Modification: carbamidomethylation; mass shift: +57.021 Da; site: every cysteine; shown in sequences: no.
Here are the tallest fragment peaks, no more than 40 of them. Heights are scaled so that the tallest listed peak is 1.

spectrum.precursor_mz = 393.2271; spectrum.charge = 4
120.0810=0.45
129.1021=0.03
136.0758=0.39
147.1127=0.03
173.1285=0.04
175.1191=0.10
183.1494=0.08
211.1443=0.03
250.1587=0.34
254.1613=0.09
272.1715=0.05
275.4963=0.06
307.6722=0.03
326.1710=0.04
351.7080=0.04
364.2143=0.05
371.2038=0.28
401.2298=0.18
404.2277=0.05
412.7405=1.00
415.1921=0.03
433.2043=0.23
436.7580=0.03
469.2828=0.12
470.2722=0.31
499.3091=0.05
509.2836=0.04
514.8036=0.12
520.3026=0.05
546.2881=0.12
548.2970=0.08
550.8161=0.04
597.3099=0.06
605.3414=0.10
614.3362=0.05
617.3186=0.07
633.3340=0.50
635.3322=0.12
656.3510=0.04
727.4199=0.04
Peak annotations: 120.0810: b2-NH3++ | 136.0758: imm Y | 175.1191: y1+ | 183.1494: internal-LP-CO | 211.1443: internal-LP | 250.1587: y4++ | 254.1613: y2-H2O+ | 272.1715: y2+ | 275.4963: y7+++ | 307.6722: y5++ | 326.1710: internal-PLD | 364.2143: y6++ | 371.2038: b3+ | 404.2277: y7-NH3++ | 412.7405: y7++ | 469.2828: y8++ | 470.2722: b4+ | 499.3091: y4+ | 550.8161: y9++ | 597.3099: y5-NH3+ | 605.3414: a5+ | 614.3362: y5+ | 633.3340: b5+ | 727.4199: y6+
Candidates:
  RVDVYLPLDARPR | near certain, 99%
Calculated monoisotopic mass: 1568.8787 Da
Mass error: +0.4 ppm
Species: Cupriavidus necator
Neutral mass: 1568.879 Da

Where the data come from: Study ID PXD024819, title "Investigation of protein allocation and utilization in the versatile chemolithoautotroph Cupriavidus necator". Organism: Cupriavidus necator H16. Bead-beating lysis in urea/TEAB, DTT reduction, chloroacetamide alkylation, Lys-C and trypsin digestion, SPE cleanup; nanoLC C18 (50 cm) 90 min gradient on Q Exactive HF, data-dependent top-8 acquisition, label-free. Protease for the digest: trypsin. Mass spectrometer Q Exactive HF, fragmentation HCD.